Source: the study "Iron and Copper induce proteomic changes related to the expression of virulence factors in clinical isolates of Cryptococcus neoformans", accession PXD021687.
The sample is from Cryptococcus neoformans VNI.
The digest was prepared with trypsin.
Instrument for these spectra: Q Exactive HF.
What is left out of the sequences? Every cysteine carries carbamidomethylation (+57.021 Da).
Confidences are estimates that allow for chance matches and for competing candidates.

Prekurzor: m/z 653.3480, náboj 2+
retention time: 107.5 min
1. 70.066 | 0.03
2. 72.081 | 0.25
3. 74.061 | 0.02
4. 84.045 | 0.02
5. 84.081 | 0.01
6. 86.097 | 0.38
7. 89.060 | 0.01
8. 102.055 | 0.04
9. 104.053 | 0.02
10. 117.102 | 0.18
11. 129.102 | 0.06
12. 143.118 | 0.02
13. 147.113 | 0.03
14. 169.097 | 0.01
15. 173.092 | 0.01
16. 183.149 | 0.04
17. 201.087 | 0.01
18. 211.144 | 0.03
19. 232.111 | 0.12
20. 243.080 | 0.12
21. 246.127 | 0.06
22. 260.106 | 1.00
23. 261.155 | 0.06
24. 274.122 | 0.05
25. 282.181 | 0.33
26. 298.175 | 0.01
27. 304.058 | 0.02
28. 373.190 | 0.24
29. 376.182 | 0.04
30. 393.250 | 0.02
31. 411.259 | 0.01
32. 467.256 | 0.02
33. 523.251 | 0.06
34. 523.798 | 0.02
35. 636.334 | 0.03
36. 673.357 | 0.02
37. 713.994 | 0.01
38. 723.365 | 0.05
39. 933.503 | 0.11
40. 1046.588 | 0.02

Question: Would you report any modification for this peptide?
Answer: None to report.

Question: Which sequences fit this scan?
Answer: VCLPISIFDNK (0.99)

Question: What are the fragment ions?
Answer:
70.066	Imm-P
72.081	Imm-V
84.081	Imm-K-NH3
86.097	Imm-L/I
129.102	y1-H2O
147.113	y1
183.149	internal LP-CO
211.144	internal LP
232.111	a2
246.127	internal CL-CO
260.106	b2
261.155	y2
274.122	internal CL
298.175	internal PIS
373.190	b3
376.182	y3
411.259	internal LPIS
467.256	y8 2+
523.251	y4
523.798	y9 2+
636.334	y5
673.357	internal PISIFD
723.365	y6
933.503	y8
1046.588	y9

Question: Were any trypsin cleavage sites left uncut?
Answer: There are none.

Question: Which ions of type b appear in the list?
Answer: b2 and b3.

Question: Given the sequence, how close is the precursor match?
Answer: Error +1.2 ppm vs. calculated m/z 653.3472.

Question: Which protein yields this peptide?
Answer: Phosphotransferase (CNAG_03769, J9VNK3), residues 268 to 278.